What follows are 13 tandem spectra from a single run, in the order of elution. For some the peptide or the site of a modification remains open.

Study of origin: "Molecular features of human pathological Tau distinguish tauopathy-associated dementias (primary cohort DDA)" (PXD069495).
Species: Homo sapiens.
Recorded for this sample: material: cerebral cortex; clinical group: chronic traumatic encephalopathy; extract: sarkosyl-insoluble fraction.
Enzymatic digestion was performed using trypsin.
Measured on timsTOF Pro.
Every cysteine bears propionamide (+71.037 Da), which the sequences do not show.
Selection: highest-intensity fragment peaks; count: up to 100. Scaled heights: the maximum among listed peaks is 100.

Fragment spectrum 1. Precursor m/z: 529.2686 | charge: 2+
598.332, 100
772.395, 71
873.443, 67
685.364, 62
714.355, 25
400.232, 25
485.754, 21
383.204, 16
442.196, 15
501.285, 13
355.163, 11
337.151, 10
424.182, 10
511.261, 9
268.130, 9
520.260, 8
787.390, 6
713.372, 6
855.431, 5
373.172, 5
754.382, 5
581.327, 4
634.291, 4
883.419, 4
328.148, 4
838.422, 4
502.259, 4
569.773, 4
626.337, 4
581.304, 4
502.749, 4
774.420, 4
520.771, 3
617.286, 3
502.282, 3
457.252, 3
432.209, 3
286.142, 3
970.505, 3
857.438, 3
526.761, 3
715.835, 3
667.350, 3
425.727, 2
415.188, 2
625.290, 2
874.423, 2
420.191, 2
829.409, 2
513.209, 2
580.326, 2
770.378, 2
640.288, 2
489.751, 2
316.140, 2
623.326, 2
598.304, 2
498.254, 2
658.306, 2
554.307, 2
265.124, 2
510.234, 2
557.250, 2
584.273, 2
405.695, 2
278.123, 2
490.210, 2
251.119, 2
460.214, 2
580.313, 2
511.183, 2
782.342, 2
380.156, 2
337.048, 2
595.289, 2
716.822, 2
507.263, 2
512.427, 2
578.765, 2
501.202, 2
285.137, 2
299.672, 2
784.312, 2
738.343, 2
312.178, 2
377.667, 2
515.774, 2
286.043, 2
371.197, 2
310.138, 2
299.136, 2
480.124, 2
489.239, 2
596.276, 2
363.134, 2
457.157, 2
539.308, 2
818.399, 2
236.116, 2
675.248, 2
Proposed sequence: SPTSSPTPQR (confidence 99%)
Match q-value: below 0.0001; Protein's organism: Homo sapiens
Assigned peaks: 400.232: y_3; 501.285: y_4; 598.332: y_5; 299.672: y_5^2; 685.364: y_6; 772.395: y_7; 873.443: y_8; 970.505: y_9; 485.754: y_9^2; 286.142: b_3; 373.172: b_4; 557.250: b_6; 658.306: b_7; 883.419: b_9; 383.204: y_3-17; 580.326: y_5-18; 581.304: y_5-17; 667.350: y_6-18; 754.382: y_7-18; 855.431: y_8-18; 268.130: b_3-18; 355.163: b_4-18; 442.196: b_5-18; 640.288: b_7-18; 520.260: prec-18^2

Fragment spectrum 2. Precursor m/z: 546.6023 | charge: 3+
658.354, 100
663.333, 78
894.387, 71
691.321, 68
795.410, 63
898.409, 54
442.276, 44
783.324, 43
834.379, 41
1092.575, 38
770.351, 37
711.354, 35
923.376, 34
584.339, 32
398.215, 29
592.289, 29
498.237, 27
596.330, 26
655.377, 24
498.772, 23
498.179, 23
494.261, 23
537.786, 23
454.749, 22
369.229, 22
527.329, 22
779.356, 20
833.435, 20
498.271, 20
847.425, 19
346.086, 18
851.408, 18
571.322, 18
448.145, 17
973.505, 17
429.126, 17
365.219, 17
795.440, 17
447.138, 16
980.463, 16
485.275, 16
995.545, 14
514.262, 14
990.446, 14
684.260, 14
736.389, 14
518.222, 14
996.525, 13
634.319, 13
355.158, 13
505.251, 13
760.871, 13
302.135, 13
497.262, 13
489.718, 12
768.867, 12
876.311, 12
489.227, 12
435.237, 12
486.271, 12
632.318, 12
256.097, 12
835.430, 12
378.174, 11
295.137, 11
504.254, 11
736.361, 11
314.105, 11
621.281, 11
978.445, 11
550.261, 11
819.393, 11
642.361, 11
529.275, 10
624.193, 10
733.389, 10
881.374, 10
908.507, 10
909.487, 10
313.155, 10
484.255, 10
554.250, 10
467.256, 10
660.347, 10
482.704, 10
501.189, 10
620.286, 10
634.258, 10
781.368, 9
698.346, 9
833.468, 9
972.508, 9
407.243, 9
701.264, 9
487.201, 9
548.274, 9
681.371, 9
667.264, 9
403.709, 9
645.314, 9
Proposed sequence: TDDDVPSLHSEPVAR (confidence 99%)
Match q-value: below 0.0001; Protein's organism: Homo sapiens
Assigned peaks: 442.276: y_4; 571.322: y_5; 658.354: y_6; 795.410: y_7; 398.215: y_7^2; 908.507: y_8; 454.749: y_8^2; 995.545: y_9; 498.271: y_9^2; 1092.575: y_10; 596.330: y_11^2; 711.354: y_13^2; 768.867: y_14^2; 447.138: b_4; 537.786: y_10-18^2; 429.126: b_4-18; 819.393: prec^2; 435.237: internal-PSLH; 498.772: y_9^2 iso1
Another precursor seems to contribute: KADIGVAM(ox)GIAGSDVSK [z=3] - 485.275: b_5; 584.339: b_6; 655.377: b_7; 663.333: y_7; 833.435: y_9

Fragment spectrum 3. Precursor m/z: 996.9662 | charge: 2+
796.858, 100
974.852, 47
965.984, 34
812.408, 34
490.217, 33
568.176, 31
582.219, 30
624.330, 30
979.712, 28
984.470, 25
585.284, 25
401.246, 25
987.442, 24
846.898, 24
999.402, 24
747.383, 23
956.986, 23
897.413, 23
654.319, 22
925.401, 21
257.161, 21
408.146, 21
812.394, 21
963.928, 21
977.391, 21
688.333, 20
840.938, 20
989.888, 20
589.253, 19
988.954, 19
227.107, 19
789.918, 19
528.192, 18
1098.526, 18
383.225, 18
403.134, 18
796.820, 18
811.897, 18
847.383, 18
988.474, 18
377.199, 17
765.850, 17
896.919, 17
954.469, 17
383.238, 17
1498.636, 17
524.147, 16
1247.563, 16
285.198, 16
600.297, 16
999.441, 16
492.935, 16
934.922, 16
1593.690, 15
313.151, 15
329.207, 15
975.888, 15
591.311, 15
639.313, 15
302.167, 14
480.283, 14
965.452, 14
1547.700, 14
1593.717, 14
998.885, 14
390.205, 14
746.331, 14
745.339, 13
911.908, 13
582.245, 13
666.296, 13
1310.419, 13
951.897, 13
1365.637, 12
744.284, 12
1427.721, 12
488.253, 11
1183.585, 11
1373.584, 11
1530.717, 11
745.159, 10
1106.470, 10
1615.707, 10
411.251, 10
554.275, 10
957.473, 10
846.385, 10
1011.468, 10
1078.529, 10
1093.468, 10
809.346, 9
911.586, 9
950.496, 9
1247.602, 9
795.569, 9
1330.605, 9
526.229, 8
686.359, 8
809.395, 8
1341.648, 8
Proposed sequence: TVTVPM(ox)YSSQTQTYGASR (confidence 90%)
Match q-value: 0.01; Protein's organism: Homo sapiens
Assigned peaks: 390.205: y_4; 654.319: y_6; 1011.468: y_9; 1098.526: y_10; 796.858: y_14^2; 846.385: y_15^2; 896.919: y_16^2; 302.167: b_3; 401.246: b_4; 1330.605: y_12-18; 666.296: y_12-17^2; 383.225: b_4-18; 480.283: b_5-18; 1093.468: b_10-17; 988.474: prec-17^2; 897.413: y_16^2 iso1

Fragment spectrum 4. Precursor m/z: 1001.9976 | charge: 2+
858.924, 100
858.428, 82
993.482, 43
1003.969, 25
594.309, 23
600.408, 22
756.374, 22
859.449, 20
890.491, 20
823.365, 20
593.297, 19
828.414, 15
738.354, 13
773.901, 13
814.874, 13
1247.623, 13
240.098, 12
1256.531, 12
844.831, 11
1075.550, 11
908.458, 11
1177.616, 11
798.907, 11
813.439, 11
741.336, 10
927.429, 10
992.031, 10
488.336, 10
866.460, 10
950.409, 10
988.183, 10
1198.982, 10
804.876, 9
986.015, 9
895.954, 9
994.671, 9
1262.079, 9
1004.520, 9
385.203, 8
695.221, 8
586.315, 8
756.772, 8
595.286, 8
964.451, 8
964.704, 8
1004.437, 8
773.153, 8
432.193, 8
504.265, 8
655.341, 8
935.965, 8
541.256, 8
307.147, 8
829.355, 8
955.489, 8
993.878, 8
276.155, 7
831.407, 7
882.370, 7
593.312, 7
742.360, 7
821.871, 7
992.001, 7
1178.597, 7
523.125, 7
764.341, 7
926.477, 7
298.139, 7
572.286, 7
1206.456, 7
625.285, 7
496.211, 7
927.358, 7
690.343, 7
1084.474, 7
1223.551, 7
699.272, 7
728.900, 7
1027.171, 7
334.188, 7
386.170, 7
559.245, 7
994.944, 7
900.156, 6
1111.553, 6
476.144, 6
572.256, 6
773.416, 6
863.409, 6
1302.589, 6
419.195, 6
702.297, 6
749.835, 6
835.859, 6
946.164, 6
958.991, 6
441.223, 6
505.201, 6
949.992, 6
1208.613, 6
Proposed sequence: STVPHAYATADCDLGAVLK (confidence 90%)
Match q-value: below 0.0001; Protein's organism: Homo sapiens
Assigned peaks: 600.408: y_6; 1004.520: y_9; 1075.550: y_10; 1247.623: y_12; 858.428: y_16^2; 385.203: b_4; 593.297: b_6; 756.374: b_7; 702.297: b_13^2; 504.265: b_5-18; 738.354: b_7-18; 749.835: b_14-18^2; 863.409: b_17-18^2; 993.482: prec-17^2; 334.188: internal-VPH; 476.144: internal-ADCD; 858.924: y_16^2 iso1

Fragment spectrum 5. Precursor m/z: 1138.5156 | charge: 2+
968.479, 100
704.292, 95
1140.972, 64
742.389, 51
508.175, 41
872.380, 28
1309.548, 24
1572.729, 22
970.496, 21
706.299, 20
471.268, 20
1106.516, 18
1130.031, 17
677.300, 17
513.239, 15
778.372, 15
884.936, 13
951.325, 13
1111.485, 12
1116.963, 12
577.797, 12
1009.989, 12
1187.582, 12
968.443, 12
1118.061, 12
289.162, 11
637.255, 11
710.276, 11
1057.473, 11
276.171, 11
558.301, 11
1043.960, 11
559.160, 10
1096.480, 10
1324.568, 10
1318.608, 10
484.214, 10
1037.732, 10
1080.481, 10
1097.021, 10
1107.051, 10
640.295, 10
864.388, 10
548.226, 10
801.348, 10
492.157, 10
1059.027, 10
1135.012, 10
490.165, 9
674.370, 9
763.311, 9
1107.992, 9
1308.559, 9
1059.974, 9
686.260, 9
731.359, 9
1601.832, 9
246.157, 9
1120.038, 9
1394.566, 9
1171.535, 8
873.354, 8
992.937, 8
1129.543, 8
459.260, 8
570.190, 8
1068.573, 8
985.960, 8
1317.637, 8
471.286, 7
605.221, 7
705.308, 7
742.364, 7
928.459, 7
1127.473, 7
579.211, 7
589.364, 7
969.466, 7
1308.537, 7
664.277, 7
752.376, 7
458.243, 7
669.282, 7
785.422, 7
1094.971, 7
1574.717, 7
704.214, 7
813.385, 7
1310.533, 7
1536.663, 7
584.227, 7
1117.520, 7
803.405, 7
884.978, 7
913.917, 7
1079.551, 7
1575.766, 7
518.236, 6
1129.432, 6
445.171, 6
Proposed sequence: SAM(ox)DSPVPASMFAPEPSSPGAAR (confidence 99%)
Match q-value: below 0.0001; Protein's organism: Homo sapiens
Assigned peaks: 246.157: y_2; 471.268: y_5; 558.301: y_6; 742.389: y_8; 968.479: y_10; 1317.637: y_13; 1572.729: y_16; 884.936: y_18^2; 928.459: y_19^2; 985.960: y_20^2; 508.175: b_5; 605.221: b_6; 704.292: b_7; 801.348: b_8; 872.380: b_9; 1308.559: b_13; 778.372: y_16-17^2; 490.165: b_5-18; 640.295: b_7-64; 1106.516: prec-64^2

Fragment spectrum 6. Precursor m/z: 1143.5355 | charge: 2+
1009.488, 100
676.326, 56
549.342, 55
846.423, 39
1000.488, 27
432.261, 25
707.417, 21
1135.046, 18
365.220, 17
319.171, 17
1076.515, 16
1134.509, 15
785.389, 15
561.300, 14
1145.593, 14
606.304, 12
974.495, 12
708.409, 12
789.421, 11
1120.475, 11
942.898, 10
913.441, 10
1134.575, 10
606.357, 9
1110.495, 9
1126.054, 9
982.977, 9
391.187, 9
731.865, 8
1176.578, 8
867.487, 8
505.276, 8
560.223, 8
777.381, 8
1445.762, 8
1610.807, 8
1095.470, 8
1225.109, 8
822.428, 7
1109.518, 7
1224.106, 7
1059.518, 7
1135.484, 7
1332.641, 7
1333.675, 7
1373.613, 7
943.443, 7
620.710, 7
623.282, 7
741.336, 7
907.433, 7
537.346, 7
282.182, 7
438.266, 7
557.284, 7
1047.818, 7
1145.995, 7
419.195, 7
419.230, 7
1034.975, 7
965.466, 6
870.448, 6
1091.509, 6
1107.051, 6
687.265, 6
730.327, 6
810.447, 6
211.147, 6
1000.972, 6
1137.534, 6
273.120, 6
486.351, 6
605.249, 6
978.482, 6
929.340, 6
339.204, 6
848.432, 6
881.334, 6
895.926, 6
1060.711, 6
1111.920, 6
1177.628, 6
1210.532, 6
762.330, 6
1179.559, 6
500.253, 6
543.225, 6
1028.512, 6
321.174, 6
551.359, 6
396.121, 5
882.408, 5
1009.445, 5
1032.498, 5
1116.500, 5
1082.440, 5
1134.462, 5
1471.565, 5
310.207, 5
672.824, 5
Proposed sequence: VPVESCVQYTSCELCLGSR (confidence 90%)
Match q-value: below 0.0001; Protein's organism: Homo sapiens
Assigned peaks: 319.171: y_3; 432.261: y_4; 606.304: y_5; 848.432: y_7; 1109.518: y_9; 1210.532: y_10; 1373.613: y_11; 785.389: b_7; 913.441: b_8; 1076.515: b_9; 1091.509: y_9-18; 1134.509: prec-18^2

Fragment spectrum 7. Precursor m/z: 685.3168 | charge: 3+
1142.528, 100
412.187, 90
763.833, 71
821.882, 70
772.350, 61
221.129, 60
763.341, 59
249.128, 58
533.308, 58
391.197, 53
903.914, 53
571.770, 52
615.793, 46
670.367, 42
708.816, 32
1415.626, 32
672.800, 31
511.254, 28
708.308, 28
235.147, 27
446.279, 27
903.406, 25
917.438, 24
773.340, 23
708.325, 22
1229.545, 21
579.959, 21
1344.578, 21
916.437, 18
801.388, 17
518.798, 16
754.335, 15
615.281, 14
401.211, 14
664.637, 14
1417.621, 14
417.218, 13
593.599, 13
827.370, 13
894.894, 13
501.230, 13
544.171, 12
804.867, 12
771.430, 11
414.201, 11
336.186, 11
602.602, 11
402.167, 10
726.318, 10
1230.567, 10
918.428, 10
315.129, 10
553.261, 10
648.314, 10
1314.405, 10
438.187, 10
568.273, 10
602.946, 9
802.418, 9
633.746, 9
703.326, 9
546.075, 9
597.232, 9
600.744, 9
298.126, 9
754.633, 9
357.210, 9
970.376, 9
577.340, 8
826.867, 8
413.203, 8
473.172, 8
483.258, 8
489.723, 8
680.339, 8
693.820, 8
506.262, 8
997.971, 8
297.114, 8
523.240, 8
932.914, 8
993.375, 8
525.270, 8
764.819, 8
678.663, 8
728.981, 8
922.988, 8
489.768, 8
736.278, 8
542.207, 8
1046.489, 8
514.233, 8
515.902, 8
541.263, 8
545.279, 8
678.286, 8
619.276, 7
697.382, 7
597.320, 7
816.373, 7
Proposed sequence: TFYVQADSPEDMHSWIK (confidence 99%)
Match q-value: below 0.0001; Protein's organism: Homo sapiens
Assigned peaks: 446.279: y_3; 533.308: y_4; 670.367: y_5; 401.211: y_6^2; 916.437: y_7; 523.240: y_8^2; 1142.528: y_9; 571.770: y_9^2; 1229.545: y_10; 615.281: y_10^2; 1344.578: y_11; 672.800: y_11^2; 1415.626: y_12; 708.325: y_12^2; 772.350: y_13^2; 821.882: y_14^2; 903.406: y_15^2; 249.128: b_2; 412.187: b_3; 511.254: b_4; 514.233: y_8-18^2; 763.341: y_13-18^2; 763.833: y_13-17^2; 894.894: y_15-17^2; 221.129: a_2; 483.258: a_4; 315.129: internal-QAD; 391.197: internal-YVQ; 414.201: internal-VQAD; 473.172: internal-PEDM; 903.914: y_15^2 iso1

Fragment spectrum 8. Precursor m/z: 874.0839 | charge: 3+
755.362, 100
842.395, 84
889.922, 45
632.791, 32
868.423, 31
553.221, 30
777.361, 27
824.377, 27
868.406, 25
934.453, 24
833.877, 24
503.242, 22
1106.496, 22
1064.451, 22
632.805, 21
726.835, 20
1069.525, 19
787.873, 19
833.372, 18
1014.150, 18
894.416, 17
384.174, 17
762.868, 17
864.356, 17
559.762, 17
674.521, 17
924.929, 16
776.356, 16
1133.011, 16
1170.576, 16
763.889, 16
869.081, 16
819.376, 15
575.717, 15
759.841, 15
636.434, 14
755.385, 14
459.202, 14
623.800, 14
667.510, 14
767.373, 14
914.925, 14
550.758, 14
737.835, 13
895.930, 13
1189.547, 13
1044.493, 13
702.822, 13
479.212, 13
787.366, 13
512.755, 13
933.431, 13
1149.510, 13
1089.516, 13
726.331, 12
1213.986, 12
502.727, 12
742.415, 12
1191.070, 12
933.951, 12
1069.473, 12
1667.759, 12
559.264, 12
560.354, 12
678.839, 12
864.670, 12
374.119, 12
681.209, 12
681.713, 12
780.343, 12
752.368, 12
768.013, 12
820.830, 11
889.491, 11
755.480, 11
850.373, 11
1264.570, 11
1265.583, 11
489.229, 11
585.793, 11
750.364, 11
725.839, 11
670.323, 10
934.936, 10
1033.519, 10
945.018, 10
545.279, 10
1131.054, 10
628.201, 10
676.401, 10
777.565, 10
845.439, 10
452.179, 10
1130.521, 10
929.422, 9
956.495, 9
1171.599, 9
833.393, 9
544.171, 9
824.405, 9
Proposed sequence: IQDHFNSSIKQLNAEDM(ox)DEIEK (confidence 60%); else something else (confidence 40%)
Assigned peaks: 780.343: y_6; 889.922: y_15^2; 933.431: y_16^2; 755.362: b_6; 842.395: b_7; 929.422: b_8; 1170.576: b_10; 585.793: b_10^2; 924.929: y_16-17^2; 824.377: b_7-18; 512.755: b_9-18^2; 868.406: prec-17^3

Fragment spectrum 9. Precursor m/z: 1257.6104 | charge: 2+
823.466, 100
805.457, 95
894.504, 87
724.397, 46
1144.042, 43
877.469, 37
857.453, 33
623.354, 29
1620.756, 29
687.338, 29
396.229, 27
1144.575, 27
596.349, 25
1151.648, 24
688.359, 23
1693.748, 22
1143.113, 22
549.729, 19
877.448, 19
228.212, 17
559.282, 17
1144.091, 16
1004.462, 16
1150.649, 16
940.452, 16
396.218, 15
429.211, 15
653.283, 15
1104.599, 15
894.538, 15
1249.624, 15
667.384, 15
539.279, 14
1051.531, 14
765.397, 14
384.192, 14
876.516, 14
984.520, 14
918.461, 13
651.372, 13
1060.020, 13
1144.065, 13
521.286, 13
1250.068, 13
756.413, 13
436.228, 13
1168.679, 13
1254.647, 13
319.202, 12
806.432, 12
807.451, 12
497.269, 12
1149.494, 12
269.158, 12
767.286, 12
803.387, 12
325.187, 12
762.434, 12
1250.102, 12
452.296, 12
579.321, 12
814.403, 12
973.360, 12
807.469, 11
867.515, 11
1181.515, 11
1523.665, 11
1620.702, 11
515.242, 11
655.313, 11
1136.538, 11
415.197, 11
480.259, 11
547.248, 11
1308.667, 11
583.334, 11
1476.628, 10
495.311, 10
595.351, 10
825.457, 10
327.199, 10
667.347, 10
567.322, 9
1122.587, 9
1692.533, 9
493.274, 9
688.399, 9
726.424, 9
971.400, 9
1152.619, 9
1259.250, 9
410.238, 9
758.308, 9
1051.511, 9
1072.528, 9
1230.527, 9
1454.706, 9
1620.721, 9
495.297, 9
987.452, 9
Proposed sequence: NLPAVQTVAPMPEDSAENMSITAK (confidence 99%)
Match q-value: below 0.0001; Protein's organism: Homo sapiens
Assigned peaks: 319.202: y_3; 1051.511: y_10; 1523.665: y_14; 1620.721: y_15; 1060.020: y_20^2; 1144.042: y_22^2; 325.187: b_3; 396.229: b_4; 495.297: b_5; 623.354: b_6; 724.397: b_7; 823.466: b_8; 894.504: b_9; 1122.587: b_11; 1149.494: y_11-17; 805.457: b_8-18; 806.432: b_8-17; 877.469: b_9-17; 1104.599: b_11-18; 497.269: internal-PAVQT

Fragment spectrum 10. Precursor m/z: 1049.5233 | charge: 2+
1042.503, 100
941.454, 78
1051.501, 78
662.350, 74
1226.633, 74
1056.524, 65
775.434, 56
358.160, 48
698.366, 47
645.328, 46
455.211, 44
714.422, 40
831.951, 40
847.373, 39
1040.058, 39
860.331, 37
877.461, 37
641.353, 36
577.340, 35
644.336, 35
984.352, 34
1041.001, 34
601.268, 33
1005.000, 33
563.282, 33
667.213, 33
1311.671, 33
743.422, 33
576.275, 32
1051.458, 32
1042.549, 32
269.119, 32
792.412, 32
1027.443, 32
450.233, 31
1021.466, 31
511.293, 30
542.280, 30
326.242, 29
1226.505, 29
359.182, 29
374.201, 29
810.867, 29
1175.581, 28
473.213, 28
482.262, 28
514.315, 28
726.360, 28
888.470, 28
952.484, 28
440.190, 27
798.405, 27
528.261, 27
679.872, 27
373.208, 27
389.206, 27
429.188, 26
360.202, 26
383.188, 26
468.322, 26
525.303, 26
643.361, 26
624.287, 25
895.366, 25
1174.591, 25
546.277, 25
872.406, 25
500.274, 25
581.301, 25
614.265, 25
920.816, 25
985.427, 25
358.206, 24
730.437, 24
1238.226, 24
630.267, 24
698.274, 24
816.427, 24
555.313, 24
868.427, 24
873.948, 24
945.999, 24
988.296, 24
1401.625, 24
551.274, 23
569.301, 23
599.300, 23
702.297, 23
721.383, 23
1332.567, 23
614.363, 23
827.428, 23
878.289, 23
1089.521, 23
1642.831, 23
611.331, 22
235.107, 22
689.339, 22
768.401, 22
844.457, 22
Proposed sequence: LEDVALGCLATSNTEYLSK (confidence 90%)
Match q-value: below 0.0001; Protein's organism: Homo sapiens
Assigned peaks: 941.454: y_8; 1042.503: y_9; 1226.633: y_11; 358.160: b_3; 528.261: b_5; 641.353: b_6; 698.366: b_7; 872.406: b_8; 1056.524: b_10; 1041.001: prec-17^2

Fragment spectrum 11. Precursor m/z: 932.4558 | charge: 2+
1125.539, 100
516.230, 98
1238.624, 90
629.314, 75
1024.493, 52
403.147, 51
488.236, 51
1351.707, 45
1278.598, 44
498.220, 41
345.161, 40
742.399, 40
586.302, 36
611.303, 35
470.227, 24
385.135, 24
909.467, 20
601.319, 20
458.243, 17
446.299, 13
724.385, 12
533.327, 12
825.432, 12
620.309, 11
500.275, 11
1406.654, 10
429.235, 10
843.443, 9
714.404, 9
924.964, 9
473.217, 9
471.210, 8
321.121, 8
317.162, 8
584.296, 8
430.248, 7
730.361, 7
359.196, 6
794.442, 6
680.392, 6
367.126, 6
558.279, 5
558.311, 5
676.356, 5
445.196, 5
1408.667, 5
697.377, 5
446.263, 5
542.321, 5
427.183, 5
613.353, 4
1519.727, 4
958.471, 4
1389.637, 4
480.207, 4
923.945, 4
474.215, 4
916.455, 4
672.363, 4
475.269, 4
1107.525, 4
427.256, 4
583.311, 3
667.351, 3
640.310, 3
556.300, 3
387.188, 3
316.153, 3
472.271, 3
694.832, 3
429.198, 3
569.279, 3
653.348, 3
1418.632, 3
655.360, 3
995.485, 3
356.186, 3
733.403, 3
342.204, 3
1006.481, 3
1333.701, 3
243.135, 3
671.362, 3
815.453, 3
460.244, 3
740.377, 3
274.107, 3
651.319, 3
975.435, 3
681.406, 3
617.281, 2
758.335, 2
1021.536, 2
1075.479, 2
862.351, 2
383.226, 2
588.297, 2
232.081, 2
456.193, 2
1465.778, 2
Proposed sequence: CGIIQPGEDFLCLEGK (confidence 99%)
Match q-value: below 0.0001; Protein's organism: Homo sapiens
Assigned peaks: 446.263: y_4; 620.309: y_5; 733.403: y_6; 995.485: y_8; 1278.598: y_11; 1406.654: y_12; 1519.727: y_13; 345.161: b_3; 458.243: b_4; 586.302: b_5; 740.377: b_7; 1418.632: b_12; 316.153: y_3-17; 429.235: y_4-17; 1389.637: y_12-17; 694.832: y_12-18^2; 569.279: b_5-17; 317.162: a_3; 430.248: a_4; 558.311: a_5; 923.945: prec-17^2

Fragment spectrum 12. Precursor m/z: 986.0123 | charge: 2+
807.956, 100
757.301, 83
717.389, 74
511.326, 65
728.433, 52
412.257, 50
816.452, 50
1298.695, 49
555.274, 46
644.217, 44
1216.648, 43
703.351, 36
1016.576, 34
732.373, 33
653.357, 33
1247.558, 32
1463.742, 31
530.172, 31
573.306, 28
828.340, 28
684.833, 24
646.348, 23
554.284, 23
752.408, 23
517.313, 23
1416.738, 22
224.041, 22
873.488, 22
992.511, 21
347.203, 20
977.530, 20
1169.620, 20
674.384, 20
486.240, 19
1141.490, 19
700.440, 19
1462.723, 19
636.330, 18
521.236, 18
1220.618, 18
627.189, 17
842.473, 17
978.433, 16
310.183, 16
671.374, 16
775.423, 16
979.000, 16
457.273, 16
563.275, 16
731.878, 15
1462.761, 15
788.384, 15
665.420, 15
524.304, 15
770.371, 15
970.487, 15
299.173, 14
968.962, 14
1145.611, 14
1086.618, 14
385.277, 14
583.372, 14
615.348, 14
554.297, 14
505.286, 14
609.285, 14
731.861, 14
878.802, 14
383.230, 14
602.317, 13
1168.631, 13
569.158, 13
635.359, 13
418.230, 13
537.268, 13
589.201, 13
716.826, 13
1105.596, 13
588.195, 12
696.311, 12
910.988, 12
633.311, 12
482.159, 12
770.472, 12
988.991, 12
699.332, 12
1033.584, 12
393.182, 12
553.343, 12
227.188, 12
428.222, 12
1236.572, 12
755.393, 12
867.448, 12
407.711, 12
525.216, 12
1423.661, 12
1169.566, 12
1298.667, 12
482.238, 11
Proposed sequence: TPLDQPVDIGTSLIQDMK (confidence 90%)
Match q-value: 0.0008; Protein's organism: Homo sapiens
Assigned peaks: 393.182: y_3; 521.236: y_4; 992.511: y_9; 1105.596: y_10; 1220.618: y_11; 1416.738: y_13; 555.274: b_5; 537.268: b_5-18

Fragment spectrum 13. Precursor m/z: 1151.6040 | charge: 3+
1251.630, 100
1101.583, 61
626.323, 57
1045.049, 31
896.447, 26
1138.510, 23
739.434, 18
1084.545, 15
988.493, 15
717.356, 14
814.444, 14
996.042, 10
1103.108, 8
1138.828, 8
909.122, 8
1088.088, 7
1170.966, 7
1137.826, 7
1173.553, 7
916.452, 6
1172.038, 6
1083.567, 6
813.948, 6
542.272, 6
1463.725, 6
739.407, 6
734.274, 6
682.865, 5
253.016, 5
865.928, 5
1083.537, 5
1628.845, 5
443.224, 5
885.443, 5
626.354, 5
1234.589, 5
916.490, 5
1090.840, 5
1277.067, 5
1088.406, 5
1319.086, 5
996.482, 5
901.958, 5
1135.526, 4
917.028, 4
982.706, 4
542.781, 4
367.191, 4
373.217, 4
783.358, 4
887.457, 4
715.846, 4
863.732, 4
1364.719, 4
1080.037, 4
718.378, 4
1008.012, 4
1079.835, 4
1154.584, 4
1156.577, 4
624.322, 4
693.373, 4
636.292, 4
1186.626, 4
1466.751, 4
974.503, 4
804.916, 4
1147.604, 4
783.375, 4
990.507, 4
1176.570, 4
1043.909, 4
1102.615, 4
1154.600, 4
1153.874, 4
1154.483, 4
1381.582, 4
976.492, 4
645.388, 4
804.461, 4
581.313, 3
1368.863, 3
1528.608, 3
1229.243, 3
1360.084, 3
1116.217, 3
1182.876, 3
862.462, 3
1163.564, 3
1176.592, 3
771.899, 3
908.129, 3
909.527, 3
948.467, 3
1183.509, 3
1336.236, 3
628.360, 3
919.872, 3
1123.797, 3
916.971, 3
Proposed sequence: HGLSSVDSLPLDELPSTVQLLPAPTPAPDSTAAR (confidence 90%)
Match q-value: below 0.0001; Protein's organism: Homo sapiens
Assigned peaks: 717.356: y_7; 885.443: y_9; 443.224: y_9^2; 1083.537: y_11; 542.272: y_11^2; 1154.584: y_12; 1251.630: y_13; 626.323: y_13^2; 1364.719: y_14; 682.865: y_14^2; 739.407: y_15^2; 581.313: b_6; 783.358: b_8; 896.447: b_9; 1463.725: b_14; 988.493: b_19^2; 1045.049: b_20^2; 1101.583: b_21^2; 1234.589: y_13-17; 771.899: b_15-18^2; 865.928: b_17-18^2; 626.354: internal-PSTVQL